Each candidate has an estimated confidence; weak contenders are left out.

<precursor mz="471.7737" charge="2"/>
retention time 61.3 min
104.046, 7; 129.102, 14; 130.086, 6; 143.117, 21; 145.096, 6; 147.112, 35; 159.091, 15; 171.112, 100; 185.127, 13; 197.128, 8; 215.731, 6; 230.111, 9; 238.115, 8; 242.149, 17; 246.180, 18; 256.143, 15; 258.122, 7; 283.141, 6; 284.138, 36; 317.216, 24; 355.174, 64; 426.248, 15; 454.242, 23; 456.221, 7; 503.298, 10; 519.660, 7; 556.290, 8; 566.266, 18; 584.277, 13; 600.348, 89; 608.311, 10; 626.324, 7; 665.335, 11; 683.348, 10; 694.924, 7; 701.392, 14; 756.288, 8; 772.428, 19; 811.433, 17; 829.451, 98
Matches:
  IGATPWAVK, 99%
Modified residues: none; Chemical formula: C45H71N11O11; Monoisotopic mass: 941.5335 Da; Mass error: -0.6 ppm; Intensity explained: 82%; Precursor neutral mass: 941.533 Da
Marked peaks: 129.10 -> y1-H2O, 130.09 -> y1-NH3, 143.12 -> a2, 147.11 -> y1, 159.09 -> W immonium, 171.11 -> b2, 230.11 -> int. GAT, 242.15 -> b3, 246.18 -> y2, 256.14 -> int. PW-CO, 258.12 -> int. WA, 284.14 -> int. PW, 317.22 -> y3, 355.17 -> int. PWA, 454.24 -> int. PWAV, 456.22 -> int. ATPW, 503.30 -> y4, 600.35 -> y5, 608.31 -> b6-H2O, 626.32 -> b6, 701.39 -> y6, 772.43 -> y7, 811.43 -> y8-H2O, 829.45 -> y8

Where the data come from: Enzymatic digestion was performed using trypsin. Instrument: Q Exactive (fragmentation by HCD).